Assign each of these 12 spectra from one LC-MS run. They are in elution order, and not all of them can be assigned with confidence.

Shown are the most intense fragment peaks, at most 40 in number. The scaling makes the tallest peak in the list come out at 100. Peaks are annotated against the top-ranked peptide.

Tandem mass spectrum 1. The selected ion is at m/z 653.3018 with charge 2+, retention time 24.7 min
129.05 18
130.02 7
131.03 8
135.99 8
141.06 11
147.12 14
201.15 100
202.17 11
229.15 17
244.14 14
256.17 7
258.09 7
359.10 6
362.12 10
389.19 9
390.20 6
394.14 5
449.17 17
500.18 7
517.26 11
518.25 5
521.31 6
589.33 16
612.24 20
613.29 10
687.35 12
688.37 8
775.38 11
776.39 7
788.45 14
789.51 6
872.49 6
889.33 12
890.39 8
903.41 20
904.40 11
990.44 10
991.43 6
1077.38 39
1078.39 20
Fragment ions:
- y1-H2O, 129.05
- imm Y, 135.99
- y1, 147.12
- a2, 201.15
- b2, 229.15
- y2-NH3, 258.09
- y3, 362.12
- a4, 389.19
- y4, 449.17
- y5, 612.24
- y5 isotope, 613.29
- y6, 775.38
- y6 isotope, 776.39
- y7, 889.33
- y7 isotope, 890.39
- y8, 990.44
- y8 isotope, 991.43
- y9, 1077.38
- y9 isotope, 1078.39
Peptide call: DISTNYYSSQK
Confidence in the match: near certain, 99%
Calculated mass: 1304.5885 Da
Share of listed intensity explained: 64%

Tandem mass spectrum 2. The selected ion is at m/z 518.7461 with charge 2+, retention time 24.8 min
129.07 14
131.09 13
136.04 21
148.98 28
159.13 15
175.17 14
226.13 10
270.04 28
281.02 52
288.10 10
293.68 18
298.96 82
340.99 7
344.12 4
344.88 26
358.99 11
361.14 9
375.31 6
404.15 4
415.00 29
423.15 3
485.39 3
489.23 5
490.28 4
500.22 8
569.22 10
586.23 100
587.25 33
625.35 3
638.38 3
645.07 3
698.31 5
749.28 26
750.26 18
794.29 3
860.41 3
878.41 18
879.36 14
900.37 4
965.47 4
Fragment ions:
- a2, 131.09
- imm Y, 136.04
- y1, 175.17
- b3-H2O, 270.04
- b3, 288.10
- y4^2, 293.68
- y2-NH3, 344.12
- y2, 361.14
- y5^2, 375.31
- a4, 423.15
- y3, 489.23
- y4-NH3, 569.22
- y4, 586.23
- y4 isotope, 587.25
- y5, 749.28
- y6-H2O, 860.41
- y6, 878.41
- y7, 965.47
Peptide call: ASEYPQWR
Confidence in the match: near certain, 99%
Calculated mass: 1035.4774 Da
Share of listed intensity explained: 48%

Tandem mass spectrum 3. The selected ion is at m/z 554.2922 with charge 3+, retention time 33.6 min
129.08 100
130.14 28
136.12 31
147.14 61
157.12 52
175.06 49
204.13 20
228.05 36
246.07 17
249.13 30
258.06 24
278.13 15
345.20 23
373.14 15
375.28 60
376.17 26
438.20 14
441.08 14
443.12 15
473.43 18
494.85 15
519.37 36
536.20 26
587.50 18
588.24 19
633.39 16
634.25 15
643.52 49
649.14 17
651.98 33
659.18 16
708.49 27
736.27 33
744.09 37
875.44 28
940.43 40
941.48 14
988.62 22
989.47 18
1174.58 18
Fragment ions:
- y1-H2O, 129.08
- y1, 147.14
- b2-H2O, 157.12
- b2, 175.06
- y2, 204.13
- b3-H2O, 228.05
- b3, 246.07
- y3-NH3, 258.06
- y4, 376.17
- y8^2, 438.20
- y9^2, 494.85
- y10^2, 588.24
- y6, 633.39
- b11^2, 643.52
- y11^2, 651.98
- y12^2, 708.49
- y13^2, 744.09
- y8, 875.44
- y9, 988.62
- y10, 1174.58
Peptide call: SSALQWLNKEQTAGK
Confidence in the match: near certain, 99%
Calculated mass: 1659.8580 Da
Share of listed intensity explained: 58%

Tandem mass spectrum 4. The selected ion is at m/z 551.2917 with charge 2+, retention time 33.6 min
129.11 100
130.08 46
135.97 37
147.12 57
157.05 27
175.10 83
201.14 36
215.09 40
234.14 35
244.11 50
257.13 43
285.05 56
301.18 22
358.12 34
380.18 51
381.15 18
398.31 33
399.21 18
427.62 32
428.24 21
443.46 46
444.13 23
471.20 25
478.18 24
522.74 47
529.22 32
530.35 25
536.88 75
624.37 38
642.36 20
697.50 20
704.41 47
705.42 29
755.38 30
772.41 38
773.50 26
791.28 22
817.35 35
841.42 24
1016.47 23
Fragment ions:
- y1-H2O, 129.11
- y1, 147.12
- y2, 234.14
- a2, 257.13
- b2, 285.05
- b3-H2O, 380.18
- b3-H2O isotope, 381.15
- b3, 398.31
- y4 or b8^2, 478.18
- b5, 624.37
- y6, 704.41
- b6, 755.38
- y7, 817.35
Peptide call: HFIPEMISK
Confidence in the match: near certain, 99%
Calculated mass: 1100.5689 Da
Share of listed intensity explained: 38%

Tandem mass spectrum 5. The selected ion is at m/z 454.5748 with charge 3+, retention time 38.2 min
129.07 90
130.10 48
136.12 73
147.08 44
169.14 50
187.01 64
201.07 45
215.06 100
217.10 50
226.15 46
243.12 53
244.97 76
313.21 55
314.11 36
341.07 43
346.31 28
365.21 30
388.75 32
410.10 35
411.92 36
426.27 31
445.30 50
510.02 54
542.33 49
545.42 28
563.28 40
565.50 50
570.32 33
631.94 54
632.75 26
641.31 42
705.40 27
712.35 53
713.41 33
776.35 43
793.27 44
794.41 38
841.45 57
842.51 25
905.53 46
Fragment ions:
- y1-H2O, 129.07
- y1, 147.08
- a2, 187.01
- b2, 215.06
- y3, 365.21
- y7^2, 388.75
- y9^2, 510.02
- y11^2, 631.94
- y6, 705.40
- y7, 776.35
- b8, 841.45
- b8 isotope, 842.51
- y8, 905.53
Peptide call: VDELEAALRM[Oxidation]AK
Confidence in the match: near certain, 99%
Calculated mass: 1360.7021 Da
Share of listed intensity explained: 36%

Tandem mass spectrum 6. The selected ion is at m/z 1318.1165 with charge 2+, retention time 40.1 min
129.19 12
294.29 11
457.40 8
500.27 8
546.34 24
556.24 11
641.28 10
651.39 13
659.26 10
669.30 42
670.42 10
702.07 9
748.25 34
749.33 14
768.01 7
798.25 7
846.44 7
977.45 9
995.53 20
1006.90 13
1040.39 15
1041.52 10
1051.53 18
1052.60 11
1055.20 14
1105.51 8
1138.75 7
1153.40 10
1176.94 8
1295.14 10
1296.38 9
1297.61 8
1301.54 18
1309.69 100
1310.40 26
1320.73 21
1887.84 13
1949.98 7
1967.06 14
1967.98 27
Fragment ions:
- a2, 129.19
- b3, 294.29
- y4, 546.34
- y6, 748.25
- y6 isotope, 749.33
- y7-NH3, 846.44
- b9-H2O, 977.45
- b9, 995.53
- y18^2, 1006.90
- y9-H2O, 1105.51
- b11, 1153.40
- b13-H2O, 1320.73
- b18, 1887.84
Peptide call: VGHVTERTDASNASSFLDSDELER
Confidence in the match: very likely, 90%
Calculated mass: 2634.2158 Da
Share of listed intensity explained: 31%

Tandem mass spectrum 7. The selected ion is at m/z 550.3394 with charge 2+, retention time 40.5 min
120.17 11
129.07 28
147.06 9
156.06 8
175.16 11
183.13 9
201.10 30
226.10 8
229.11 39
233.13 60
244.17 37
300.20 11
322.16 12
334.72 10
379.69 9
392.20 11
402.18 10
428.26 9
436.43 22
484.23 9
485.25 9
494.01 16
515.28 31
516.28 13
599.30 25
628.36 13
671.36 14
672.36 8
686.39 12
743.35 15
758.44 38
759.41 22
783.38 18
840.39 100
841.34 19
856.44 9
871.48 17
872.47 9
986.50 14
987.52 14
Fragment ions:
- y1-H2O, 129.07
- y1, 147.06
- a2, 201.10
- y2-H2O, 226.10
- b2, 229.11
- y2, 244.17
- y7^2, 379.69
- y8^2, 436.43
- y4, 485.25
- y9^2, 494.01
- y6, 671.36
- y6 isotope, 672.36
- b7, 743.35
- y7, 758.44
- y7 isotope, 759.41
- b8, 856.44
- y8, 871.48
- y8 isotope, 872.47
- y9, 986.50
Peptide call: IDISSVKIPK
Confidence in the match: near certain, 99%
Calculated mass: 1098.6649 Da
Share of listed intensity explained: 46%

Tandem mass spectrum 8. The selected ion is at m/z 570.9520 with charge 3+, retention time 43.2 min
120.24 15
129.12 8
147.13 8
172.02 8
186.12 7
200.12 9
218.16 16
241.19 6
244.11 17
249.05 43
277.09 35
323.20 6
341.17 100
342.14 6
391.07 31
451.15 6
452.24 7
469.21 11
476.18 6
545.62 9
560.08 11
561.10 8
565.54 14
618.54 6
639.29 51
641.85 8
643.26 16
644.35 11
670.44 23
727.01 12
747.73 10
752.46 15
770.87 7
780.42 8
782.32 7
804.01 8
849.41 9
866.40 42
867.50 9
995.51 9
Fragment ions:
- y1-H2O, 129.12
- y1, 147.13
- y2-H2O, 200.12
- y2, 218.16
- y6^2, 341.17
- b9^2, 565.54
- b12^2, 747.73
- b6, 780.42
Peptide call: QYPMEMHIVHINAK
Confidence in the match: long shot, 35%
Not ruled out: QEIFHKM[Oxidation]KSMESAK with an M+1 precursor [long shot, 25%]; other [toss-up, 40%]

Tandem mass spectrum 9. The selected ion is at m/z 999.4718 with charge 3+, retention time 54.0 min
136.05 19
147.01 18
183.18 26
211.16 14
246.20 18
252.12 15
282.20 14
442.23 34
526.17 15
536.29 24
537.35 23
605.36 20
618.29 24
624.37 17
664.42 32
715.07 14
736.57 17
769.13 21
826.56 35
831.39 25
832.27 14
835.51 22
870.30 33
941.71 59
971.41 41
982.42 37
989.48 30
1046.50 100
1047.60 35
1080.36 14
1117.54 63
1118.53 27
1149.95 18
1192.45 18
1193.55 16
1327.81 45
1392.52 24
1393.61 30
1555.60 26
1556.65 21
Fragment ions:
- b5, 526.17
- y5, 618.29
- y14^2, 664.42
- b16-H2O^2, 826.56
- y8, 831.39
- y8 isotope, 832.27
- b16^2, 835.51
- y26^3, 870.30
- y10, 989.48
- y11, 1046.50
- y11 isotope, 1047.60
- b10 or y22^2, 1080.36
- y12, 1117.54
- y12 isotope, 1118.53
- y14, 1327.81
Peptide call: AGEMHPLTDQSGSENDPLAGGTGGVIQTTR
Confidence in the match: very likely, 90%
Calculated mass: 2995.3941 Da
Share of listed intensity explained: 47%

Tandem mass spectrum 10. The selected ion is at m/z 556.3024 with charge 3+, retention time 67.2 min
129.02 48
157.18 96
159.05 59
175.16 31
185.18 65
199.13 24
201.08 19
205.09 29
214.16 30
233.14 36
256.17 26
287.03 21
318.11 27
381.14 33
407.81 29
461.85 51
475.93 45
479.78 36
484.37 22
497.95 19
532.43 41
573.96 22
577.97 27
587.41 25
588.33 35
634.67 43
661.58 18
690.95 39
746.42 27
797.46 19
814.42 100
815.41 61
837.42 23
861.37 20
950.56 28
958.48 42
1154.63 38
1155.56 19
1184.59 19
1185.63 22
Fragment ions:
- y1, 205.09
- b3, 287.03
- y2, 318.11
- y9^2, 577.97
- y10^2, 634.67
- y11^2, 690.95
- y9, 1154.63
- y9 isotope, 1155.56
Peptide call: ASQIIAEIRETHLW
Confidence in the match: very likely, 90%
Calculated mass: 1665.8839 Da
Share of listed intensity explained: 17%

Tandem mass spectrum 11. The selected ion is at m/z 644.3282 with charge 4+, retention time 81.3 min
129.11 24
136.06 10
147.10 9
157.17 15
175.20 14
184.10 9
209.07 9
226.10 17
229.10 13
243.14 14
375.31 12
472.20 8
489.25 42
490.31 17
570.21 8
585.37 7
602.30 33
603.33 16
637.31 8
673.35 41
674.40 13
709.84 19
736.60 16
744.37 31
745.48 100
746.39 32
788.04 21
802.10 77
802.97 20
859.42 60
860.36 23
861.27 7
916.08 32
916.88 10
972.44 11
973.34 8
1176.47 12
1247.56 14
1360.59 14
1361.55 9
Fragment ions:
- imm Y, 136.06
- y1-H2O, 157.17
- y1, 175.20
- b2-NH3, 226.10
- b2, 243.14
- y3, 375.31
- y4-NH3, 472.20
- y4, 489.25
- y4 isotope, 490.31
- b5, 570.21
- y5-NH3, 585.37
- y5, 602.30
- y5 isotope, 603.33
- y6, 673.35
- y6 isotope, 674.40
- b13^2, 709.84
- b14-H2O^2 or b14-NH3^2, 736.60
- y7, 744.37
- b14^2, 745.48
- b15^2, 802.10
- y8, 859.42
- y8 isotope, 860.36
- b17^2, 916.08
- y9, 972.44
- y9 isotope, 973.34
Peptide call: NKPDDYQGGRTADAIIDAALNSLR
Confidence in the match: near certain, 98%
Calculated mass: 2573.2834 Da
Share of listed intensity explained: 75%

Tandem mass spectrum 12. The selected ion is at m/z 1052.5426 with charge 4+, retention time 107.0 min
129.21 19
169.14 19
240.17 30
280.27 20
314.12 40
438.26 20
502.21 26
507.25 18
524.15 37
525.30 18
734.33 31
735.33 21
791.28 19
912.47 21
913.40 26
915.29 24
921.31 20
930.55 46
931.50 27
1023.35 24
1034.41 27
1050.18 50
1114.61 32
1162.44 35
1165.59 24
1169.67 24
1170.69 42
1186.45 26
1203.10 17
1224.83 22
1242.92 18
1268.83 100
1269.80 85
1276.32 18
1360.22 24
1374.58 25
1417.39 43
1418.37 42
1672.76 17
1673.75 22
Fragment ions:
- y1-H2O, 129.21
- b3, 314.12
- y4, 502.21
- b5-NH3, 507.25
- b5, 524.15
- b7, 734.33
- b9-H2O, 912.47
- b9-NH3, 913.40
- b9, 930.55
- b9 isotope, 931.50
- y19^2, 1050.18
- y9, 1114.61
- y22^2, 1169.67
- y24^2, 1268.83
- b13, 1374.58
- y27^2, 1417.39
- y15, 1672.76
Peptide call: QNAPIPLPVPFSLPTVPTPAAPISEPSTTTAPEEEKPEEK
Confidence in the match: very likely, 90%
Calculated mass: 4206.1624 Da
Share of listed intensity explained: 49%

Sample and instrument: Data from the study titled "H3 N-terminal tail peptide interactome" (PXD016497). This one is from Xenopus laevis. The sample: material: egg extract; extract: biotinylated H3.3 N-terminal tail peptide pull-down, streptavidin beads. The peptides come from proteins digested with trypsin. Instrument: Orbitrap Fusion, HCD. Low-resolution MS/MS; allow 0.5 m/z on fragment masses.